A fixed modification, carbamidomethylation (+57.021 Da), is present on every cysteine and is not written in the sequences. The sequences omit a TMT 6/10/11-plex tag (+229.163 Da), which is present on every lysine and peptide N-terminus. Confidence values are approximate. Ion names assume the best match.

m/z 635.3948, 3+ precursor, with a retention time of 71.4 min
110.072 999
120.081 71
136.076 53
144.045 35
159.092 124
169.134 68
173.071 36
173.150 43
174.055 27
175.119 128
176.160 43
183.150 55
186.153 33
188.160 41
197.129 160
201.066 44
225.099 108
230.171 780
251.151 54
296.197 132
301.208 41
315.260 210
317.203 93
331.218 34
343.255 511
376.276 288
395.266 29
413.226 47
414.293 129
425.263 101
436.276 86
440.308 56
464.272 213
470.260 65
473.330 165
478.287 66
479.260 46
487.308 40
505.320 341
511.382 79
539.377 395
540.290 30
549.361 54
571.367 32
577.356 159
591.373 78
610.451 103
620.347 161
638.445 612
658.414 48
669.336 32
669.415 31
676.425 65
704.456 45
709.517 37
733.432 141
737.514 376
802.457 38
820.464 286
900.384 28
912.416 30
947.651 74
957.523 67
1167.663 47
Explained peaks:
376.276  y1 +K
505.320  y2 +E
620.347  y3 +D
733.432  y4 +L
820.464  y5 +S
957.523  y6 +H
479.260  y6++
1167.663  y8 +PL
343.255  b1 +L
440.308  b2 +P
539.377  b3 +V
638.445  b4 +V
737.514  b5 +V
947.651  b7 +PL
487.308  y2-H2O
802.457  y5-H2O
470.260  y6-H2O++
315.260  a1
511.382  a3
610.451  a4
709.517  a5
169.134  PV-CO internal
197.129  PV internal
225.099  HS internal
251.151  LH internal
296.197  PVV internal
395.266  PVVV internal
110.072  Imm-H
230.171  cleaved tag
Putative peptide: LPVVVPLHSLDEK
P(correct): 99%
PTMs: only the fixed ones; Mass error: +4.1 ppm; Intensity explained: 73%; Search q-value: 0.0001; Organism: Mus musculus; Residues whose order the peaks leave open: P6-L7
Probable co-eluting peptide: TFLIWINEEDHTR (3+), giving y1 175.119, y3 413.226, b2 478.287, b3 591.373, b4 704.456, y7 900.384

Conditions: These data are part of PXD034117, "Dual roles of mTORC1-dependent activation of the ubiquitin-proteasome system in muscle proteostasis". Sampled organism(s): Mus musculus. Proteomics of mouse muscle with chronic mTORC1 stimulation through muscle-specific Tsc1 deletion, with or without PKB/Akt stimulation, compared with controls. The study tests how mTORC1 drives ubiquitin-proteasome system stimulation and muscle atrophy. Recorded for this sample: material: skeletal muscle. Protease for the digest: trypsin. The mass spectrometer was Q Exactive HF.